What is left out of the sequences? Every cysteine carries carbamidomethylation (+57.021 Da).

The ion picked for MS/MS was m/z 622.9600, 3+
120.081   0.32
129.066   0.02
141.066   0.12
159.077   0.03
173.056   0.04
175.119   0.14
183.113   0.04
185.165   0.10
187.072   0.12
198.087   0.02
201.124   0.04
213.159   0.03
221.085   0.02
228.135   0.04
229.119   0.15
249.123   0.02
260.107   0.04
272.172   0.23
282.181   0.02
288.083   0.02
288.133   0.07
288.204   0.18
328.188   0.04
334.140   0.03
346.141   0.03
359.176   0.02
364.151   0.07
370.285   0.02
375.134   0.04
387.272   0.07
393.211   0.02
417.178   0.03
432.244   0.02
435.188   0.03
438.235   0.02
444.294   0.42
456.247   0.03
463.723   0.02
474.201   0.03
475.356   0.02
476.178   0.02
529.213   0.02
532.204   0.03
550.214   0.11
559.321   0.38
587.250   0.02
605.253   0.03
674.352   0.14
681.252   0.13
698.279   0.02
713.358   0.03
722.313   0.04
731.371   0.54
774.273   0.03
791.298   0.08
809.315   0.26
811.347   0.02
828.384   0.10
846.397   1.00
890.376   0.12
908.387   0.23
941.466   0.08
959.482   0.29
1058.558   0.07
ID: ADFTDMQVLDGDDGVLR (0.99)
Monoisotopic mass: 1865.8465 Da; Error: +6.2 ppm; Matched intensity: 87%; Bond coverage: 15 of 16; From protein: Copine-7 (CPNE7, Q9UBL6); Position in protein: 550-566; Protein's organism: Homo sapiens; Order not shown by the fragments: A1-D2
Marked peaks:
- 120.081: imm F
- 159.077: a2
- 173.056: int(DG)
- 175.119: y1
- 185.165: int(VL-CO)
- 187.072: b2
- 201.124: int(LD-CO)
- 213.159: int(VL)
- 228.135: int(QV)
- 229.119: int(LD)
- 249.123: int(FT)
- 260.107: int(MQ)
- 288.083: int(DGD)
- 288.204: y2
- 328.188: int(VLD)
- 334.140: b3
- 346.141: int(DFT-H2O)
- 359.176: int(MQV)
- 364.151: int(DFT)
- 375.134: int(DMQ)
- 387.272: y3
- 417.178: b4-H2O
- 435.188: b4
- 444.294: y4
- 456.247: int(QVLD)
- 474.201: int(DMQV)
- 532.204: b5-H2O
- 550.214: b5
- 559.321: y5
- 674.352: y6
- 681.252: b6
- 713.358: y7-H2O
- 731.371: y7
- 791.298: b7-H2O
- 809.315: b7
- 828.384: y8-H2O
- 846.397: y8
- 890.376: b8-H2O
- 908.387: b8
- 941.466: y9-H2O
- 959.482: y9
- 1058.558: y10

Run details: The sample material stems from Homo sapiens. Which fragmentation method? HCD.